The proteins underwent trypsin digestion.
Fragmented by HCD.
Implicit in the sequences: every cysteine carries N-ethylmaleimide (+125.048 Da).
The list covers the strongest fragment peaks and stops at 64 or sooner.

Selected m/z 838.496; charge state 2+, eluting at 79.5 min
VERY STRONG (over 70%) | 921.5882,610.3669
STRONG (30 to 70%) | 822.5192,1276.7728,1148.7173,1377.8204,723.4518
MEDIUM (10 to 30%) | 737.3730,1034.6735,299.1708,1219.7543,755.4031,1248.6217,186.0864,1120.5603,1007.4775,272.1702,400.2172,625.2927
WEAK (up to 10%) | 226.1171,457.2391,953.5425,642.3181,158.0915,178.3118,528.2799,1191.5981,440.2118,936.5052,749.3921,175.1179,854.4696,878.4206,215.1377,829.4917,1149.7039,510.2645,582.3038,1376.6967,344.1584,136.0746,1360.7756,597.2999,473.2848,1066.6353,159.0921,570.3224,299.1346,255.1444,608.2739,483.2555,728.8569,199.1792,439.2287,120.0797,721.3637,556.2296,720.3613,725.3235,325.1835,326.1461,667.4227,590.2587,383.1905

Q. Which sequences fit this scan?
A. NALTGANIVVIPAGIPR (prob. 0.99)

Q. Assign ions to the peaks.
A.
175.12	y1
272.17	y2
610.37	y6
723.45	y7
822.52	y8
921.59	y9
1034.67	y10
1148.72	y11
1219.75	y12
1276.77	y13
1377.82	y14
186.09	b2
299.17	b3
400.22	b4
457.24	b5
528.28	b6
642.32	b7
755.40	b8
854.47	b9
953.54	b10
1066.64	b11
255.14	y2-NH3
1360.78	y14-NH3
383.19	b4-NH3
439.23	b5-H2O
440.21	b5-NH3
510.26	b6-H2O
625.29	b7-NH3
936.51	b10-NH3
158.09	a2
829.49	p-H2O++
215.14	internal-LT
226.12	internal-PAG
344.16	internal-TGAN

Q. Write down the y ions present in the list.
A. y1, y2, y6, y7, y8, y9, y10, y11, y12, y13 and y14.

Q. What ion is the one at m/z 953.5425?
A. For m/z 953.5425, the assignment is b10: the first 10 residues (NALTGANIVV), charge 1+.

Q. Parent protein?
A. malate dehydrogenase (B0I71DRAFT_126927, A0A371CEM9, Yarrowia lipolytica), residues 66 to 82.